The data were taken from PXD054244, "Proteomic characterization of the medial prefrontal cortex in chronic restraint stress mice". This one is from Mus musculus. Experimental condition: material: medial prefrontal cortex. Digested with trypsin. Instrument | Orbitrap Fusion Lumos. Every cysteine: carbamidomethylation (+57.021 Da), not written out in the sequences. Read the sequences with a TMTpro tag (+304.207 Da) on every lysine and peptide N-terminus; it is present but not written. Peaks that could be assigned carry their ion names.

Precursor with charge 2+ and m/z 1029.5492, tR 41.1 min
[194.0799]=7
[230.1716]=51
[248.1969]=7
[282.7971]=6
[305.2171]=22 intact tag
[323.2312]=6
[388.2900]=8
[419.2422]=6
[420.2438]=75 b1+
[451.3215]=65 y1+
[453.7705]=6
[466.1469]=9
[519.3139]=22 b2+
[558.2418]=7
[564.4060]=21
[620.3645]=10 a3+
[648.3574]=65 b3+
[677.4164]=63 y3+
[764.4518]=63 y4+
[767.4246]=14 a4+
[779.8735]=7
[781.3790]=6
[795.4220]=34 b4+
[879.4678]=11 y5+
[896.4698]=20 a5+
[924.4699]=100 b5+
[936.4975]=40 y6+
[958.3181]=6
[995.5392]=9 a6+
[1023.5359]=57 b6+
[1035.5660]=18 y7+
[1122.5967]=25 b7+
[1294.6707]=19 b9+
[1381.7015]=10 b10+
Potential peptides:
1) DVEFEVVGDSPEK: 99%
Modified residues: only the fixed ones
Chemical formula: C79[13C]14H146N16[15N]4O31
Calculated monoisotopic mass: 2057.0814 Da
Matched intensity: 83%
Bonds covered: 11 of 12
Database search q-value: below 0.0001
Protein match: SUMO-activating enzyme subunit 2 (Uba2, Q9Z1F9)
Position in protein: 539-551
Residues the ladder does not order: P11-E12